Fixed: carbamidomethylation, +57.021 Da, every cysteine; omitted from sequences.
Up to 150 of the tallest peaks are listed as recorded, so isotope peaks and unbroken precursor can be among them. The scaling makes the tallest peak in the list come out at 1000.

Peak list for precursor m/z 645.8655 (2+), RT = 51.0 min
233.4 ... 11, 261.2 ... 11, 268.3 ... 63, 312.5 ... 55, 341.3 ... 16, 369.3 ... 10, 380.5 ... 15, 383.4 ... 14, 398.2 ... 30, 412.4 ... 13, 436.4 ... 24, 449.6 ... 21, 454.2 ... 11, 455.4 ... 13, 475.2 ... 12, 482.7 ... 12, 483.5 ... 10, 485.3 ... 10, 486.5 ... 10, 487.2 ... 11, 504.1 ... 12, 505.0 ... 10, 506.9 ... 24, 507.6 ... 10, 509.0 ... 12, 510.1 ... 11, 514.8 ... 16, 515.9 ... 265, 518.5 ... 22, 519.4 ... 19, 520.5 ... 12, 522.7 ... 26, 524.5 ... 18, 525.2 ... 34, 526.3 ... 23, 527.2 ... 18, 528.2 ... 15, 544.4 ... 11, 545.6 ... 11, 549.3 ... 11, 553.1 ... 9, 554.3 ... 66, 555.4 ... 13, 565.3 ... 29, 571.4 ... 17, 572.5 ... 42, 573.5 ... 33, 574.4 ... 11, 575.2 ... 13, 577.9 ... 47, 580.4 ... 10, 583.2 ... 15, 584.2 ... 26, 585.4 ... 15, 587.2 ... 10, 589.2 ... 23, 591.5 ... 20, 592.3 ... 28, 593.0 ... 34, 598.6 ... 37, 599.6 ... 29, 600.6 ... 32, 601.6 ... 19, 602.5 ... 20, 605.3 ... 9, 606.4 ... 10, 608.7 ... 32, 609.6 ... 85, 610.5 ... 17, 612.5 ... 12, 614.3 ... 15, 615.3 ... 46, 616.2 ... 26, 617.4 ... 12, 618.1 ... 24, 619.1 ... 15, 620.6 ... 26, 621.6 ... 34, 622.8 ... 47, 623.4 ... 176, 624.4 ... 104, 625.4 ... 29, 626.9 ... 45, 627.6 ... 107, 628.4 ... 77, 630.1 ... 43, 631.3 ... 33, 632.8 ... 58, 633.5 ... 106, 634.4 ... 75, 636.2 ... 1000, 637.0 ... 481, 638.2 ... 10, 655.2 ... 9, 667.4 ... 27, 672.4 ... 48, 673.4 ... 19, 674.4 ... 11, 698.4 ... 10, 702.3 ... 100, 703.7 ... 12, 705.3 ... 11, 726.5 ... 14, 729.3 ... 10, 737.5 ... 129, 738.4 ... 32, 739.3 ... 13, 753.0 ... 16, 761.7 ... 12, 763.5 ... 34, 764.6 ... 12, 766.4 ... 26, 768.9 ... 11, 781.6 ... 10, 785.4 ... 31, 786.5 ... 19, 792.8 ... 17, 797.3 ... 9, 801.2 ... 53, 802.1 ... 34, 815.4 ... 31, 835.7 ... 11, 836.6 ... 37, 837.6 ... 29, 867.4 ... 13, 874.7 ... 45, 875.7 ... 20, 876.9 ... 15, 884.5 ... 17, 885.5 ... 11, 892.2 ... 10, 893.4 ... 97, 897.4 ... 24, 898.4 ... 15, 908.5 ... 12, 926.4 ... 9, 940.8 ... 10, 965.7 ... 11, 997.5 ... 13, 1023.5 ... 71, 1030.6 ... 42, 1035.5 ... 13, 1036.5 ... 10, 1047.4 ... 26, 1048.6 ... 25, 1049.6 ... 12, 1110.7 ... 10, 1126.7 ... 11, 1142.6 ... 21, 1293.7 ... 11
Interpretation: FLHGVIVAADSR[Label:13C(6)]
Estimated probability: 99%
Could also be: n/a
Cleavages seen: 7 of 11
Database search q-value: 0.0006
From protein: Proteasome subunit beta type-5 (Psmb5, O55234)
Measured neutral mass: 1289.716 Da
Residues whose order the peaks leave open: F1-L2, A8-D10, S11-R12
What each peak is:
y2 268.3
b3 398.2
y10(2+) 515.9
y5 525.2
b5 554.3
b5 iso1 555.4
y6 624.4
y6 iso1 625.4
b6 667.4
y7 737.5
y7 iso1 738.4
b7 766.4
y8 836.6
y9 893.4
b10 1023.5
y10 1030.6

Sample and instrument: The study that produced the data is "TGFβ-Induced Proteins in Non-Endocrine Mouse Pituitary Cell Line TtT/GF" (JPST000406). Sample species: Mus musculus. Sample details: strain: TtT/GF; material: cultured cells; silac mix: vehicle (light) and TGFβ (heavy); fraction: fraction 14. The enzyme used for digestion was trypsin. The spectra were recorded on LTQ Orbitrap. Fragments were measured at unit resolution, so match them within 0.5 m/z.